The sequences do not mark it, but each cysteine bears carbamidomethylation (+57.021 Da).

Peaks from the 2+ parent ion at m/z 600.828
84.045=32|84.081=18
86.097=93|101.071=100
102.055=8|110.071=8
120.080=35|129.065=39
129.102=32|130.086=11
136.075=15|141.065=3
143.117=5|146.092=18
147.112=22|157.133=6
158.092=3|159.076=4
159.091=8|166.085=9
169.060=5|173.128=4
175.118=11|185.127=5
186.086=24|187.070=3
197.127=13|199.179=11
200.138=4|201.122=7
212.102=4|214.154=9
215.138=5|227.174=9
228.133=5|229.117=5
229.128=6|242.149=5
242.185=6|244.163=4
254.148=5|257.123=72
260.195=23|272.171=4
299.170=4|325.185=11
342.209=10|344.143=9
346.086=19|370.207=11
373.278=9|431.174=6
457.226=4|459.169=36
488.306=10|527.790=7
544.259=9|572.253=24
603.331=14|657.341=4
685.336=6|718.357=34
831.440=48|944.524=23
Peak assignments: y1 at 147.112, y2 at 260.195, y3 at 373.278, y4 at 488.306, y5 at 603.331, y6 at 718.357, y7 at 831.440, y8 at 944.524, b2 at 129.065, b3 at 257.123, b4 at 370.207, y1-H2O at 129.102, y1-NH3 at 130.086, y2-H2O at 242.185, y9-H2O++ at 527.790, a2 at 101.071, a3 at 229.128, a4 at 342.209, int GQ-CO at 158.092, int GQ at 186.086, int II-CO at 199.179, int ID-CO at 201.122, int QI-CO at 214.154, int II at 227.174, int ID at 229.117, int QI at 242.149, int GQI at 299.170, int IDD at 344.143, int DDD at 346.086, int IIDD at 457.226, int IDDD at 459.169, Imm-Q-NH3 at 84.045, Imm-K-NH3 at 84.081, Imm-L/I at 86.097
Possible peptides:
1) AGQIIDDDILK | very strong
Chemical formula: C52H89N13O19
Calculated monoisotopic mass: 1199.6398 Da
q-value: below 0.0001
Organism: Phaeodactylum tricornutum

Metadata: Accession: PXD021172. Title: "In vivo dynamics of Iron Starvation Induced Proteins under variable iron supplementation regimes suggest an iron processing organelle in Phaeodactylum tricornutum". Material from Phaeodactylum tricornutum was analysed. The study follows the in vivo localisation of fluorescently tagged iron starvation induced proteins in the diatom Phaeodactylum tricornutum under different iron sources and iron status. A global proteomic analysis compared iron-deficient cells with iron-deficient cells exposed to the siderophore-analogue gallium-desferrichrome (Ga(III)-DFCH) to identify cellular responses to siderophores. The sample: material: cells. Proteins were subjected to digestion with trypsin. The spectra were recorded on Q Exactive Plus.